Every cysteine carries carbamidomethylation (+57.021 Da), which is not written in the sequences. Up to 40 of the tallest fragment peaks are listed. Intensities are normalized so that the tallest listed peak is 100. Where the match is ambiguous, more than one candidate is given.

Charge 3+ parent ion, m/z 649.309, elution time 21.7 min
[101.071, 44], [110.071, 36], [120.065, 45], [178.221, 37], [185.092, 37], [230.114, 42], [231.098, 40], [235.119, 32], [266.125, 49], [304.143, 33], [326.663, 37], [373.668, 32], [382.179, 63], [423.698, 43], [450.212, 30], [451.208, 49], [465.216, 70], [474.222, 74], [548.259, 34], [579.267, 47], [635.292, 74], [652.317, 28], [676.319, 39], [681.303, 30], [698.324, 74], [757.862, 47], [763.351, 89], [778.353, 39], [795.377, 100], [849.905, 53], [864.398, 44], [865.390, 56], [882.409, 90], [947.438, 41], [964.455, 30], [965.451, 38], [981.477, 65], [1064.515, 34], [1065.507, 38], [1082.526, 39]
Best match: SPHQGQQTTVSPHQGQQT
Estimated confidence: 99%
Other contenders: none close
Modified residues: none
Monoisotopic mass: 1944.9038 Da
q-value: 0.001
Neutral mass: 1944.905 Da
Peak assignments:
mz,ion
795.377,y7
882.409,y8
763.351,b7
474.222,b9-H2O++
635.292,b6
698.324,y6
981.477,y9
382.179,b7++
865.390,y8-NH3
849.905,b16++
266.125,int. HQ
451.208,int. HQGQ
120.065,y1
101.071,imm. Q
864.398,b8
423.698,b8-H2O++
230.114,y2-H2O
947.438,b9-H2O
231.098,y2-NH3
778.353,y7-NH3
1082.526,y10
676.319,int. PHQGQQ
1065.507,y10-NH3
965.451,b9
185.092,b2
110.071,imm. H
548.259,int. PHQGQ
1064.515,b10
304.143,b3-H2O
235.119,int. PH
373.668,b7-NH3++
450.212,b4
681.303,y6-NH3
964.455,y9-NH3

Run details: Organisms in this study: Hordeum vulgare subsp. vulgare and Komagataella phaffii. The peptides under study were measured in the absence of a protease digestion step. Instrument = Orbitrap Fusion Lumos; fragmentation = HCD.